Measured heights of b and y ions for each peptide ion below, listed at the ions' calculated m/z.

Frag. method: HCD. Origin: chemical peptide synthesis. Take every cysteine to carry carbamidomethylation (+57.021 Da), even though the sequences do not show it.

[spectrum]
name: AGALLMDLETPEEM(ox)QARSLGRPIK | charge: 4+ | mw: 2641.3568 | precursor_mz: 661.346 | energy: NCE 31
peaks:
129.066/9 b2
147.113/4 y1
200.103/25 b3
313.187/24 b4
426.271/14 b5
543.291/60 y14(3+)
557.312/4 b6
576.974/17 y15(3+)
636.864/3 y11(2+)
672.339/8 b7
701.385/9 y12(2+)
739.705/3 y19(3+)
765.906/9 y13(2+)
777.400/2 y20(3+)
785.423/5 b8
814.433/100 y14(2+)
864.957/38 y15(2+)
914.465/5 b9
929.478/18 y16(2+)
986.020/7 y17(2+)
1043.533/12 y18(2+)
1109.054/4 y19(2+)

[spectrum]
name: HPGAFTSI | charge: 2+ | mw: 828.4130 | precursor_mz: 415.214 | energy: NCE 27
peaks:
110.071/16 H immonium
132.102/100 y1
219.134/82 y2
235.119/73 b2
292.140/1 b3
306.150/1 b6(2+)
320.182/4 y3
363.178/24 b4
510.246/38 b5
611.294/36 b6
698.326/44 b7

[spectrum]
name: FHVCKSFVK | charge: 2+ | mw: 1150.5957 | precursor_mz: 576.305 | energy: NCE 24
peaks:
147.113/24 y1
246.181/6 y2
285.135/83 b2
384.203/27 b3
480.282/7 y4
502.771/52 y8(2+)
608.377/6 y5
672.329/6 b5
768.407/37 y6
867.476/100 y7
906.429/7 b7
1005.497/26 b8

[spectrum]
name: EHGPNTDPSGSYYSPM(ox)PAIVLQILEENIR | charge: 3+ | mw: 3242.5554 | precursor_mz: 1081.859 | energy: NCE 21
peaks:
175.119/11 y1
288.203/4 y2
324.130/3 b3
402.246/11 y3
531.289/16 y4
564.325/3 y9(2+)
660.331/38 y5
703.286/4 b13(2+)
746.802/10 b14(2+)
751.301/12 b7
754.446/31 y13(2+)
773.415/41 y6
868.846/30 b16(2+)
876.490/100 y15(2+)
886.499/28 y7
920.006/17 y16(2+)
952.891/22 b18(2+)
1009.433/36 b19(2+)
1014.558/41 y8
1058.968/32 b20(2+)
1079.439/4 b11
1083.069/23 y18(2+)
1115.510/21 b21(2+)
1127.642/47 y9
1179.539/13 b22(2+)
1226.710/56 y10
1236.081/14 b23(2+)
1247.138/6 y22(2+)
1292.623/5 b24(2+)
1339.794/6 y11
1357.144/4 b25(2+)
1405.566/14 b13
1492.598/40 b14
1507.884/27 y13
1736.686/11 b16
1751.972/5 y15

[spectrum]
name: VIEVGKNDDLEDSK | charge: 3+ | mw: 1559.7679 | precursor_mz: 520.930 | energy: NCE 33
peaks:
147.113/26 y1
213.160/67 b2
234.145/76 y2
296.153/1 y5(2+)
342.202/16 b3
349.172/36 y3
441.271/1 b4
478.214/22 y4
532.249/18 y9(2+)
560.759/78 y10(2+)
591.298/28 y5
610.294/73 y11(2+)
674.815/100 y12(2+)
706.325/18 y6
731.357/36 y13(2+)
821.352/18 y7
935.395/52 y8
970.484/2 b9
1063.490/5 y9
1120.512/29 y10
1219.580/4 y11

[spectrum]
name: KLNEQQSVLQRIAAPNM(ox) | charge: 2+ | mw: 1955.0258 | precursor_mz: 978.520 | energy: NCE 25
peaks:
166.053/4 y1
280.096/5 y2
356.229/3 b3
377.149/100 y3
448.186/30 y4
485.272/4 b4
519.223/5 y5
741.389/8 b6
754.931/8 b13(2+)
788.408/8 y7
790.449/32 b14(2+)
828.421/5 b7
895.997/16 b16(2+)
916.467/10 y8
927.489/7 b8
1029.551/12 y9
1040.573/7 b9
1168.632/3 b10
1215.651/8 y11
1343.710/4 y12
1437.817/4 b12
1508.854/6 b13
1579.891/10 b14

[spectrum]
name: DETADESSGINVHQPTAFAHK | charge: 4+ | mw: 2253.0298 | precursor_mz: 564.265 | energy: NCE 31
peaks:
147.113/12 y1
245.077/100 b2
284.172/15 y2
346.124/23 b3
355.209/10 y3
386.211/5 y7(2+)
417.162/15 b4
454.914/5 y12(3+)
502.277/10 y4
502.932/6 y14(3+)
518.770/33 y9(2+)
532.189/13 b5
568.304/30 y10(2+)
573.314/17 y5
625.325/82 y11(2+)
661.231/8 b6
681.867/30 y12(2+)
710.378/85 y13(2+)
753.894/70 y14(2+)
771.415/60 y7
797.410/55 y15(2+)
861.932/8 y16(2+)
899.473/11 y8
919.445/28 y17(2+)
1036.532/12 y9

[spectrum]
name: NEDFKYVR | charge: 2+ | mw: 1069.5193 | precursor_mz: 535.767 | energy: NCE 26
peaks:
175.119/21 y1
244.093/54 b2
274.187/14 y2
283.176/2 y4(2+)
356.711/25 y5(2+)
359.120/41 b3
414.224/51 y6(2+)
437.251/75 y3
478.745/50 y7(2+)
506.188/9 b4
565.346/48 y4
634.283/2 b5
712.414/63 y5
797.346/4 b6
827.441/100 y6
896.415/5 b7
956.484/7 y7

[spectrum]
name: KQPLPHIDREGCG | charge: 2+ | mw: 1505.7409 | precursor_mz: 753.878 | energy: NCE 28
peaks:
257.161/21 b2
354.214/2 b3
467.298/22 b4
472.206/7 y8(2+)
520.733/60 y9(2+)
577.275/5 y10(2+)
578.235/13 y5
607.836/2 b10(2+)
625.801/100 y11(2+)
689.830/13 y12(2+)
693.262/8 y6
716.362/5 b12(2+)
806.346/7 y7
814.493/3 b7
929.520/4 b8
943.405/7 y8
1040.458/87 y9
1153.542/4 y10
1250.595/81 y11
1378.653/2 y12

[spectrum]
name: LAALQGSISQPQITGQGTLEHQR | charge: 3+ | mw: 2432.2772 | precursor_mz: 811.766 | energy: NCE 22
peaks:
175.119/1 y1
185.128/14 b2
256.166/32 b3
369.250/21 b4
440.236/3 y3
497.308/19 b5
554.330/3 b6
563.784/3 y10(2+)
641.362/3 b7
732.881/30 y13(2+)
754.446/3 b8
796.911/8 y14(2+)
840.427/38 y15(2+)
840.432/38 y7
896.969/14 y16(2+)
940.485/18 y17(2+)
968.491/25 y8
968.995/100 y18(2+)
1025.512/10 y9
1033.025/49 y19(2+)
1125.085/11 y21(2+)
1126.560/5 y10

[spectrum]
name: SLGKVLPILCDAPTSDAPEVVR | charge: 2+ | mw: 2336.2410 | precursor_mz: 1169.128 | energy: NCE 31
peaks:
175.119/8 y1
386.240/12 b4
485.308/35 b5
598.392/47 b6
670.388/30 y6
808.529/7 b8
870.435/8 y16(2+)
921.613/5 b9
926.977/11 y17(2+)
1040.559/5 y19(2+)
1069.070/8 y20(2+)
1070.548/19 y10
1141.585/24 y11
1196.671/7 b11
1256.612/8 y12
1416.642/18 y13
1529.726/14 y14
1667.867/5 b16
1739.863/100 y16
1852.947/20 y17
1952.016/8 y18